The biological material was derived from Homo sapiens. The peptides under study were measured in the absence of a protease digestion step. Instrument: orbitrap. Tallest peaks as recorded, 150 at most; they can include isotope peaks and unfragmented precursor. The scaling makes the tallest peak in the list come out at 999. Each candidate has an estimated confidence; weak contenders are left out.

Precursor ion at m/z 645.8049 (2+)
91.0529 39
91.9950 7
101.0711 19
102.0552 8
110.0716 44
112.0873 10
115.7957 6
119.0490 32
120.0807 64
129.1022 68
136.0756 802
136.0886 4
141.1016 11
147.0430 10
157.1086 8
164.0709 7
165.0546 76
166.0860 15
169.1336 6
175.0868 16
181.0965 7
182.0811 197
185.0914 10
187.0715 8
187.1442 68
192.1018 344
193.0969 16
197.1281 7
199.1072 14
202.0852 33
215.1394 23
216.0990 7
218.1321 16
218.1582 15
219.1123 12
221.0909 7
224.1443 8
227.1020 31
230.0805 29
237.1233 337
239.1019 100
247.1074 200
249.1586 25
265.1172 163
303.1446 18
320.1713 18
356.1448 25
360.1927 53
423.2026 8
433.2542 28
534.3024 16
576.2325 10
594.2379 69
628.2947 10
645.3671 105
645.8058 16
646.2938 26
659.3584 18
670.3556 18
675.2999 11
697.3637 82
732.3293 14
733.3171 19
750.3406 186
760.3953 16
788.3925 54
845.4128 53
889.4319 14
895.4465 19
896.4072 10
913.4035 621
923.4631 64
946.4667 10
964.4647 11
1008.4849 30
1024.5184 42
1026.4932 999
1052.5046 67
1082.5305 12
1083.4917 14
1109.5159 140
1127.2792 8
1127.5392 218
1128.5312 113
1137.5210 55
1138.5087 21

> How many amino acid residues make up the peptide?
The peptide is 10 residues long.

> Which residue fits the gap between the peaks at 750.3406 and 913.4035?
The residue matching the gap of 163.0629 is tyrosine (Y), residue mass 163.0633.

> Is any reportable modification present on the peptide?
No modifications to list.

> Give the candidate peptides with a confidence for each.
#1 YTLYRPEEGY 0.99

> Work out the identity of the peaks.
102.0552	imm. E
112.0873	imm. R-NH3
136.0756	imm. Y
164.0709	y(1)-H2O
182.0811	y(1)
187.0715	EG internal
187.1442	TL-CO internal
197.1281	TL-H2O internal
199.1072	PE-CO internal
215.1394	TL internal
221.0909	y(2)-H2O
227.1020	PE internal
237.1233	a(2)
239.1019	y(2)
247.1074	b(2)-H2O
265.1172	b(2)
320.1713	YR internal
356.1448	PEE internal
360.1927	b(3)-H2O
433.2542	LYR internal
534.3024	TLYR internal
576.2325	y(5)-H2O
594.2379	y(5)
645.8058	precursor++
697.3637	b(5)
732.3293	y(6)-H2O
733.3171	y(6)-NH3
750.3406	y(6)
913.4035	y(7)
923.4631	b(7)
1008.4849	y(8)-H2O
1026.4932	y(8)
1052.5046	b(8)
1109.5159	b(9)
1127.5392	y(9)

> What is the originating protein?
TBC1 domain family member 10A (TBC1D10A, Q9BXI6), residues 186 to 195.

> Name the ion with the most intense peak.
What appears at m/z 1026.4932 is y(8), namely the last 8 residues (LYRPEEGY), charge 1+.

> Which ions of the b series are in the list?
b2, b5, b7, b8 and b9.